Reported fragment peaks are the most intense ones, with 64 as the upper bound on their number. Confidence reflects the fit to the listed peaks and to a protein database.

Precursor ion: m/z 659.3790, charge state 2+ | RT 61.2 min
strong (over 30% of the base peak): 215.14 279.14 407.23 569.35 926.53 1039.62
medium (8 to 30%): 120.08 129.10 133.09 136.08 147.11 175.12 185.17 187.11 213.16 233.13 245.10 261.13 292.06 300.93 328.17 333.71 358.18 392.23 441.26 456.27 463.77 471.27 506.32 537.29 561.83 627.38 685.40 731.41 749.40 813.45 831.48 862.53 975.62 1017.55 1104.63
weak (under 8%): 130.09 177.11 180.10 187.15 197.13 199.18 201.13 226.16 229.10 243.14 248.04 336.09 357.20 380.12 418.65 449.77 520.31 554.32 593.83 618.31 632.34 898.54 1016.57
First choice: KPMVLPM(ox)LIM(ox)I
Confidence: 0.99
Modifications: oxidation on M7 and oxidation on M10
Molecular formula: C60H108N12O14S3
Bond coverage: 9 of 10
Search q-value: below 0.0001
Observed mass: 1316.743 Da
Matched peaks: y2 at 279.14; y3 at 392.23; y6 at 749.40; b2 at 226.16; b3 at 357.20; b4 at 456.27; b5 at 569.35; b6 2+ at 333.71; b7 at 813.45; b7 2+ at 407.23; b8 at 926.53; b8 2+ at 463.77; b9 at 1039.62; b9 2+ at 520.31; b10 2+ at 593.83; y2-CH4SO at 215.14; y2-H2O at 261.13; y6-CH4SO at 685.40; b8-CH4SO at 862.53; b9-CH4SO at 975.62; a8 at 898.54; prec-CH4SO 2+ at 627.38; int. VL-CO at 185.17; int. VL at 213.16; int. PM at 229.10; int. PM(ox) at 245.10; int. PMV at 328.17; int. LPM(ox) at 358.18; int. PMVL at 441.26; int. LPM(ox)L at 471.27; int. PM(ox)LIM(ox) at 618.31

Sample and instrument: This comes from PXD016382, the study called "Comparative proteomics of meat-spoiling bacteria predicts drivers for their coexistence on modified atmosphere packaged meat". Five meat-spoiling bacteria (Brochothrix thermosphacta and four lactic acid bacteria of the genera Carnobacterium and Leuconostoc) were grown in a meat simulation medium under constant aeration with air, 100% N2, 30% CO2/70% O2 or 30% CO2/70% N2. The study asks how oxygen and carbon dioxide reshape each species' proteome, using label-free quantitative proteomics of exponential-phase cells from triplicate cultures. The sample: material: bacterial cells; medium: meat simulation medium; time: exponential growth phase. Peptides were generated by digestion with trypsin. The spectra come from Q Exactive HF-X, and fragmentation was by HCD.